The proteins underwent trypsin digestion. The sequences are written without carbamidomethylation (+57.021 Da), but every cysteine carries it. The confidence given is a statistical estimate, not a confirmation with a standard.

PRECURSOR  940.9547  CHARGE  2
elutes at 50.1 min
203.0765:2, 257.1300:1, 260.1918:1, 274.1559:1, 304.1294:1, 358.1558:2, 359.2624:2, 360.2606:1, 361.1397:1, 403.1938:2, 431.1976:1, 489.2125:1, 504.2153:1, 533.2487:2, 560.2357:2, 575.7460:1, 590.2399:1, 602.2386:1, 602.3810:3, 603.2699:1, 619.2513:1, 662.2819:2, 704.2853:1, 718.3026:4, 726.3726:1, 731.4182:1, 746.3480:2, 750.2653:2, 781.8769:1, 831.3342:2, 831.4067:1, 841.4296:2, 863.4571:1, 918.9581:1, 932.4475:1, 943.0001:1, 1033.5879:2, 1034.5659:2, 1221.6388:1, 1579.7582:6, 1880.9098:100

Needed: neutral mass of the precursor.
1879.895 Da; that is (m/z − 1.00728) times 2.

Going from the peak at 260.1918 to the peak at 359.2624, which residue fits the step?
The residue matching the gap of 99.0706 is valine (V), residue mass 99.0684.

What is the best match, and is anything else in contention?
MAVEETGMGIMEDKVIK, 0.99

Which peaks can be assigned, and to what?
260.1918 y2, 274.1559 a3, 359.2624 y3, 431.1976 b4, 560.2357 b5, 602.3810 y5, 718.3026 b7, 731.4182 y6, 781.8769 y14-NH3++, 831.3342 b8-H2O, 831.4067 y15-NH3++, 932.4475 prec-NH3++, 1579.7582 y14, 1880.9098 prec

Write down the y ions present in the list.
y2, y3, y5, y6 and y14.